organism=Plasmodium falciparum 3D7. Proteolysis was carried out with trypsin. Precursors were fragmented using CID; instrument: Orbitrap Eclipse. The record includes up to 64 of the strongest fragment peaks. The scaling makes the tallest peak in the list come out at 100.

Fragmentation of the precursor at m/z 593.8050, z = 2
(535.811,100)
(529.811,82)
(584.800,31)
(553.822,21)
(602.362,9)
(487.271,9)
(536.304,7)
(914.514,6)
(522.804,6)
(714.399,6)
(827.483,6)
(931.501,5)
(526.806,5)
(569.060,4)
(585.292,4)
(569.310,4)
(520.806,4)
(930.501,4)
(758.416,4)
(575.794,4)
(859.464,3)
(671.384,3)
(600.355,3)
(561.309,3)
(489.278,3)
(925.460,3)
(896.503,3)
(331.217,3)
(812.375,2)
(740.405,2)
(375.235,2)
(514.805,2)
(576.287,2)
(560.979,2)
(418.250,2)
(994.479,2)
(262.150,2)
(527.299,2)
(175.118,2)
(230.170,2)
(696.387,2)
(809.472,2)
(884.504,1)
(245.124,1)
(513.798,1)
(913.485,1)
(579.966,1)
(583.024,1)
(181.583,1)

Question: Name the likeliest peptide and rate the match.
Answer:
* (tmt)-TSS(ph)LNLSR 98%

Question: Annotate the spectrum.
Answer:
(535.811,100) ?
(529.811,82) ?
(584.800,31) precursor-H2O++
(553.822,21) ?
(602.362,9) y5+
(487.271,9) b3-H3PO4+
(536.304,7) ?
(914.514,6) b7-H3PO4+
(522.804,6) ?
(714.399,6) b5-H3PO4+
(827.483,6) b6-H3PO4+
(931.501,5) ?
(526.806,5) ?
(569.060,4) ?
(585.292,4) precursor-NH3++
(569.310,4) ?
(520.806,4) ?
(930.501,4) ?
(758.416,4) y7-H3PO4+
(575.794,4) ?
(859.464,3) ?
(671.384,3) y6-H3PO4+
(600.355,3) b4-H3PO4+
(561.309,3) ?
(489.278,3) y4+
(925.460,3) b6+
(896.503,3) ?
(331.217,3) b1+
(812.375,2) b5+
(740.405,2) ?
(375.235,2) y3+
(514.805,2) ?
(576.287,2) ?
(560.979,2) ?
(418.250,2) b2+
(994.479,2) b7-H2O+
(262.150,2) y2+
(527.299,2) ?
(175.118,2) y1+
(230.170,2) tag ion
(696.387,2) ?
(809.472,2) ?
(884.504,1) ?
(245.124,1) y2-NH3+
(513.798,1) ?
(913.485,1) ?
(579.966,1) ?
(583.024,1) ?
(181.583,1) ?